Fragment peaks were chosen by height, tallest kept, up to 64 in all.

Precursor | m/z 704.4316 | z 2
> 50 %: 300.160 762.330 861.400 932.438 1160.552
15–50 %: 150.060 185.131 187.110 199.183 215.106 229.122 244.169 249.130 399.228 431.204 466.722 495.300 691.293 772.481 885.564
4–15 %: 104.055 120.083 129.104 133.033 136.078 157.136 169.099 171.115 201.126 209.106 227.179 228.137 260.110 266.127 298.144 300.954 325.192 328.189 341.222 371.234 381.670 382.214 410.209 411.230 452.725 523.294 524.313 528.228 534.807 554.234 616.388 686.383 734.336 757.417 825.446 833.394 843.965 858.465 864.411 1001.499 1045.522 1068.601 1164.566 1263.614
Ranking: {"LGAN[Ammonia-loss]AILGVSIAVAR": "35%"}
Peak annotations: 171.115 -> b2, 382.214 -> a5, 410.209 -> b5, 495.300 -> a6, 523.294 -> b6, 616.388 -> y6, 772.481 -> y8, 885.564 -> y9

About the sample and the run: Recorded for this sample: material: bacterial cells; medium: meat simulation medium; time: exponential growth phase. Proteins were subjected to digestion with trypsin. For these measurements the instrument was Q Exactive HF-X and fragmentation was done by HCD.